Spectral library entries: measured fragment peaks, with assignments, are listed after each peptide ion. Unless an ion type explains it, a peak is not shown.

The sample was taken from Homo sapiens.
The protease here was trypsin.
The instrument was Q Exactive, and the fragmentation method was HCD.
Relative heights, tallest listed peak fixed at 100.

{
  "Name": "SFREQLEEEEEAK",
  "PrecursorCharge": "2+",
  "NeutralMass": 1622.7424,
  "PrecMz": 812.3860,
  "masses": [101.072,102.056,120.081,129.103,130.087,147.113,200.140,207.113,218.151,241.082,259.093,329.183,347.194,391.206,476.236,520.254,574.767,605.280,631.281,639.286,639.790,648.312,734.316,761.398,803.377,890.439,1019.484,1148.526,1277.570,1378.618,1406.614,1449.659,1477.650],
  "heights": [8.6,22.9,9.2,100.0,31.1,63.8,11.7,8.4,69.9,9.0,15.8,17.3,16.5,5.6,14.2,6.8,9.1,9.1,5.3,9.1,10.7,8.4,9.8,12.7,20.7,20.8,20.6,22.2,23.3,10.7,37.4,7.7,20.0],
  "label": ["Q immonium","E immonium","F immonium","y(1)-H2O","y(1)-NH3","y(1)","y(2)-H2O","a(2)","y(2)","int EE-H2O","int EE","y(3)-H2O","y(3)","b(3)","y(4)","b(4)","b(9)++","y(5)","b(5)-NH3","b(10)++","b(10)++ M+1","b(5)","y(6)","b(6)","parent-H2O++","b(7)","b(8)","b(9)","b(10)","a(11)","b(11)","a(12)","b(12)"]
}
Reliability: 0.99

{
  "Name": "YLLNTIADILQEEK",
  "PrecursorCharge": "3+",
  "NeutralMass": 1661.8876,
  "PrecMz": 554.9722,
  "masses": [101.072,102.056,129.103,130.087,136.076,147.113,157.134,159.077,185.129,187.072,187.145,198.088,199.181,201.124,215.139,216.099,227.176,228.135,229.119,240.099,242.150,249.160,258.108,258.146,276.157,277.156,300.156,311.172,329.183,387.192,390.241,405.201,413.241,504.284,515.247,516.232,533.257,587.319,588.311,605.331,646.343,759.429,874.453,945.490],
  "heights": [19.8,19.8,35.9,21.0,95.2,34.9,44.9,9.4,21.4,18.7,11.9,9.9,14.2,46.7,16.8,23.4,14.4,17.6,14.4,9.5,26.8,58.0,14.1,23.1,24.3,56.7,24.7,29.7,28.7,32.6,14.7,28.8,10.1,11.9,26.3,39.0,51.5,35.1,18.0,48.9,100.0,27.6,42.9,77.5],
  "label": ["Q immonium","E immonium","y(1)-H2O","y(1)-NH3","Y immonium","y(1)","int IA-CO","int AD-CO","int IA","int AD","int TI-CO","int NT-H2O","int LL-CO","int DI-CO","int TI","int NT","int LL","int LN","int DI","int QE-H2O","int LQ","a(2)","int QE","y(2)-H2O","y(2)","b(2)","int IAD","int LNT-H2O","int LNT","y(3)-H2O","b(3)","y(3)","int IADI","b(4)","y(4)-H2O","y(4)-NH3","y(4)","b(5)-H2O","b(5)-NH3","b(5)","y(5)","y(6)","y(7)","y(8)"]
}
Reliability: 0.99